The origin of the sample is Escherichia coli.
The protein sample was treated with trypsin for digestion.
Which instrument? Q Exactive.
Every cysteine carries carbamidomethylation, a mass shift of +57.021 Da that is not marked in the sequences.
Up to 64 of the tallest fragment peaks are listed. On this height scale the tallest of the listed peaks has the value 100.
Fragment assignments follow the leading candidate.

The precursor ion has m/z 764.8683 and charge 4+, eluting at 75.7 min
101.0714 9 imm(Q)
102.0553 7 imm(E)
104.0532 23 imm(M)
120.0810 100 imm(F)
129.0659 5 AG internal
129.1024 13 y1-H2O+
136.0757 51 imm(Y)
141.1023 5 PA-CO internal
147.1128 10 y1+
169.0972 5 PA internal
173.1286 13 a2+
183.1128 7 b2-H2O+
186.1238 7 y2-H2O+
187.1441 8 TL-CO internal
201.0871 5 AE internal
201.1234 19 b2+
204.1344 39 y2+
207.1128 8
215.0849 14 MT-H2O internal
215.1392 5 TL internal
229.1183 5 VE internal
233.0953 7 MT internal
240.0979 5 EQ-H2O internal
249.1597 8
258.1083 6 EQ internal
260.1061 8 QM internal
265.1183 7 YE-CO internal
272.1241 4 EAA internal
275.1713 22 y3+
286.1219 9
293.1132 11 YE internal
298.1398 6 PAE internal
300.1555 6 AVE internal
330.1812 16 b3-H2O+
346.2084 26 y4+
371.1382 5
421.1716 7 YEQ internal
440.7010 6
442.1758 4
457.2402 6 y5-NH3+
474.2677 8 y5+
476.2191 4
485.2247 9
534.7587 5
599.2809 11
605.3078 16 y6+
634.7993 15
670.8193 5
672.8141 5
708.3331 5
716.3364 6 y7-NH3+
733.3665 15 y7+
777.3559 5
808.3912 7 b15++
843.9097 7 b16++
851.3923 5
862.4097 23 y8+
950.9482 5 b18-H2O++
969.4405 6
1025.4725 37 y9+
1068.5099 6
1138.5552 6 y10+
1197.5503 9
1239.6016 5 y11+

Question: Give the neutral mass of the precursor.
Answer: It is 3055.444 Da, since (m/z − 1.00728) × 4 gives that value.

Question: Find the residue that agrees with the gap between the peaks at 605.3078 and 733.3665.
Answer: A gap of 128.0587 fits glutamine (Q), residue mass 128.0586.

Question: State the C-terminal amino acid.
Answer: Lysine, written K.

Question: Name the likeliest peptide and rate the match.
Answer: ISFPAEFHSQTAVEAAMTLYEQMQAAGK (prob. 0.99)

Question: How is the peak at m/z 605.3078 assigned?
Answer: The peak at m/z 605.3078 comes from y6+, that is, the last 6 residues (MQAAGK), charge 1+.

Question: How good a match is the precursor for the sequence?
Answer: Calculation gives m/z 764.8678, hence an error of +0.7 ppm.

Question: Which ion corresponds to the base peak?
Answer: m/z: 120.0810 | Ion: imm(F) | Description: the immonium ion of phenylalanine

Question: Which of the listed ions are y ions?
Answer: y1, y2, y3, y4, y5, y6, y7, y8, y9, y10 and y11.